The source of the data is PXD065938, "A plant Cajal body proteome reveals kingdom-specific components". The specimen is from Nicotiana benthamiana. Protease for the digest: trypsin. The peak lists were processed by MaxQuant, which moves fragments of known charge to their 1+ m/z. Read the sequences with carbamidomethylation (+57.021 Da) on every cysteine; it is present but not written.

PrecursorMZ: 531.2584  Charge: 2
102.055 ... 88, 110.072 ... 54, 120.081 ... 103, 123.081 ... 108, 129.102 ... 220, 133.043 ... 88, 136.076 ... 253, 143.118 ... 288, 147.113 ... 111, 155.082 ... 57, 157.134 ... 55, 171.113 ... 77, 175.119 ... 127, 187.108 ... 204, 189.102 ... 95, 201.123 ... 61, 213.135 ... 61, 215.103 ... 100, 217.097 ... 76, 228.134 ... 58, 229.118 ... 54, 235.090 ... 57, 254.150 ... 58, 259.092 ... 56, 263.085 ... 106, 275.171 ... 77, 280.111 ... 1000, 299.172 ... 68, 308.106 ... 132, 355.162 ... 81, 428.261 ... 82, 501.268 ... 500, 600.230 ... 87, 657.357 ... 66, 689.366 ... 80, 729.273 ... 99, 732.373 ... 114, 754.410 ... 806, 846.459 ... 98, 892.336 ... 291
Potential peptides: {"CFPGVPEQK": "very high"}
Calculated monoisotopic mass: 1060.5012 Da
Bonds covered: 5 of 8
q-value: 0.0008
Neutral mass: 1060.502 Da
Interpreted peaks:
102.055 ... 88 (Imm-E), 110.072 ... 54 (unknown), 120.081 ... 103 (Imm-F), 123.081 ... 108 (unknown), 129.102 ... 220 (y1-H2O), 133.043 ... 88 (a1), 136.076 ... 253 (unknown), 143.118 ... 288 (unknown), 147.113 ... 111 (y1), 155.082 ... 57 (internal-PG), 157.134 ... 55 (unknown), 171.113 ... 77 (unknown), 175.119 ... 127 (unknown), 187.108 ... 204 (unknown), 189.102 ... 95 (unknown), 201.123 ... 61 (unknown), 213.135 ... 61 (unknown), 215.103 ... 100 (unknown), 217.097 ... 76 (unknown), 228.134 ... 58 (unknown), 229.118 ... 54 (unknown), 235.090 ... 57 (unknown), 254.150 ... 58 (internal-PGV), 259.092 ... 56 (unknown), 263.085 ... 106 (unknown), 275.171 ... 77 (y2), 280.111 ... 1000 (a2), 299.172 ... 68 (unknown), 308.106 ... 132 (b2), 355.162 ... 81 (internal-PEQ), 428.261 ... 82 (unknown), 501.268 ... 500 (y4), 600.230 ... 87 (unknown), 657.357 ... 66 (y6), 689.366 ... 80 (unknown), 729.273 ... 99 (unknown), 732.373 ... 114 (unknown), 754.410 ... 806 (y7), 846.459 ... 98 (unknown), 892.336 ... 291 (unknown)